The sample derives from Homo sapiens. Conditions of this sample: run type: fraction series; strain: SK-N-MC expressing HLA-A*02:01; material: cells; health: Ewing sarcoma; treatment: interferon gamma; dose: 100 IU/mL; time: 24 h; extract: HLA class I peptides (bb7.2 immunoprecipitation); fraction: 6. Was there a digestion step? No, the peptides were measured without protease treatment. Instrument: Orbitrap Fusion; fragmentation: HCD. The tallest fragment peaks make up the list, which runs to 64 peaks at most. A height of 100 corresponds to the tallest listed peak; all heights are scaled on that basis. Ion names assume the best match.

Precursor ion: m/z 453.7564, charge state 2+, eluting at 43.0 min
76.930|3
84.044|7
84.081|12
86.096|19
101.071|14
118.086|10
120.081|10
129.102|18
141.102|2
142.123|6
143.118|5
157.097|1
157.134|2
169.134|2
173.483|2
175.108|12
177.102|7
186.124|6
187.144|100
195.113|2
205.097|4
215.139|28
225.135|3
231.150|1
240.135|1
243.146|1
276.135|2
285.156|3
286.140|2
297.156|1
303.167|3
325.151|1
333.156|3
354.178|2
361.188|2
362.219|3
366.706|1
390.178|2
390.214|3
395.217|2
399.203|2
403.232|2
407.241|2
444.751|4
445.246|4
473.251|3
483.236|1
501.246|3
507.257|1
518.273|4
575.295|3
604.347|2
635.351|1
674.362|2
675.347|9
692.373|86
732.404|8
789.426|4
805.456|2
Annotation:
- 118.086: y1 +V
- 175.108: y2 +G
- 303.167: y3 +Q
- 507.257: y5 +GF
- 635.351: y6 +K
- 692.373: y7 +G
- 805.456: y8 +I
- 403.232: y8++
- 215.139: b2 +TI
- 604.347: b6
- 732.404: b7 +Q
- 366.706: b7++
- 789.426: b8 +G
- 395.217: b8++
- 157.097: y2-H2O
- 285.156: y3-H2O
- 286.140: y3-NH3
- 675.347: y7-NH3
- 187.144: a2
- 444.751: parent-H2O++
- 445.246: parent-NH3++
- 177.102: int. GF-CO
- 186.124: int. GK
- 205.097: int. GF
- 243.146: int. GKG
- 276.135: int. FQ
- 333.156: int. GFQ
- 390.178: int. GFQG
- 390.214: int. GKGF
- 84.044: Q-NH3 immonium
- 84.081: K-NH3 immonium
- 86.096: L/I immonium
- 101.071: Q immonium
- 120.081: F immonium
Best hit: TIGKGFQGV
Estimated confidence: 99%
Mods: none
Formula: C41H67N11O12
Monoisotopic mass: 905.4971 Da
Cleavages seen: 7 of 8
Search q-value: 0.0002
From protein: Large ribosomal subunit protein uL3m (MRPL3, P09001)
Location: 210-218
Precursor neutral mass: 905.498 Da